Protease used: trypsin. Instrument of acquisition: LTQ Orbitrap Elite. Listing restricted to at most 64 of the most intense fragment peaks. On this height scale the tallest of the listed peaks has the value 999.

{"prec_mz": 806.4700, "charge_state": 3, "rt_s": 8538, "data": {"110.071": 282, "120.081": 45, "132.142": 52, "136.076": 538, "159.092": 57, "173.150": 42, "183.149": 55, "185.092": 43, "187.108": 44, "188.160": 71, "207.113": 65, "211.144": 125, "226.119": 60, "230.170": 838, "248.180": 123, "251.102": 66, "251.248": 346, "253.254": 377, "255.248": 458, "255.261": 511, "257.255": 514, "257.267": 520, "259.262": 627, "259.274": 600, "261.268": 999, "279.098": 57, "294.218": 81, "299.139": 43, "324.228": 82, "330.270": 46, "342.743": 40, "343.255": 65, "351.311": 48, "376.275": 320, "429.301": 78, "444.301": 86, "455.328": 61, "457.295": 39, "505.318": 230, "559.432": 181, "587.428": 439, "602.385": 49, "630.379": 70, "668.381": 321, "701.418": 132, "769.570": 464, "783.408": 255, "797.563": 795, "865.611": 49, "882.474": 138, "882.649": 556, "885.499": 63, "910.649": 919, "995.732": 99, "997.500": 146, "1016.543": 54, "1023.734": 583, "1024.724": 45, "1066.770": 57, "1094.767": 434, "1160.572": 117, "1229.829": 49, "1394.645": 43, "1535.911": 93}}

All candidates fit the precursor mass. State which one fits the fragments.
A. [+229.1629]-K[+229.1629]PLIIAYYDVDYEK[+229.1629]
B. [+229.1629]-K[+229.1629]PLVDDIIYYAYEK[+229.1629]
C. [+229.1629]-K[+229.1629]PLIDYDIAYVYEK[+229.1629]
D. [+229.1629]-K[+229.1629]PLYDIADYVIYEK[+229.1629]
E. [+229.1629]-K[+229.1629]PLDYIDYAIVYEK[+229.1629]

A, peptide [+229.1629]-K[+229.1629]PLIIAYYDVDYEK[+229.1629]. Ion types: b and y; matched: 15 for A, 7 for B, 8 for C, 7 for D and 7 for E.

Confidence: 99%
Ions assigned: imm. Y at 136.076, internal PL-CO at 183.149, internal PL at 211.144, tag ion at 230.170, internal YD-CO at 251.102, internal YD at 279.098, b1++ at 294.218, internal PLI at 324.228, b2++ at 342.743, y1 at 376.275, y2 at 505.318, a1 at 559.432, b1 at 587.428, y3 at 668.381, a3 at 769.570, y4 at 783.408, b3 at 797.563, y5 at 882.474, a4 at 882.649, b4 at 910.649, a5 at 995.732, y6 at 997.500, b5 at 1023.734, a6 at 1066.770, b6 at 1094.767, y7 at 1160.572, b9 at 1535.911